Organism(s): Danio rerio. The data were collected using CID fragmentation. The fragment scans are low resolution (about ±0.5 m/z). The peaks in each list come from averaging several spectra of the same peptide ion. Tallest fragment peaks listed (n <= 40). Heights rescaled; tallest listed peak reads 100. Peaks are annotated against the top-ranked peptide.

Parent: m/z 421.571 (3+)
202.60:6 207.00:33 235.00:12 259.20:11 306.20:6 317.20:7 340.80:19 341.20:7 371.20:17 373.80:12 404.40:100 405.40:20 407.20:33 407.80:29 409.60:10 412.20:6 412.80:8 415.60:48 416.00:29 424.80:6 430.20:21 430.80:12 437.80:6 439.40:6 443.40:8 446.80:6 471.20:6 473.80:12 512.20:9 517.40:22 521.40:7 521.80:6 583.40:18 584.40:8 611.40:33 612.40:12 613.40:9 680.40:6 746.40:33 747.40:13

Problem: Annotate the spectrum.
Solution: 317.20 = y3 +LGK, 404.40 = y4 +S, 202.60 = y4(2+), 517.40 = y5 +I, 259.20 = y5(2+), 680.40 = y6 +Y, 340.80 = y6(2+), 446.80 = y8(2+) +PD, 371.20 = b3 +KLE, 235.00 = b4(2+) +P, 583.40 = b5 +D, 746.40 = b6 +Y, 373.80 = b6(2+), 430.20 = b7(2+) +I, 473.80 = b8(2+) +S, 437.80 = y8-18(2+), 521.40 = b9-18(2+), 415.60 = parent-18(3+), 405.40 = y4+i, 584.40 = b5+i, 747.40 = b6+i

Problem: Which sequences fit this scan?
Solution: KLEPDYISLGK
How sure: 99%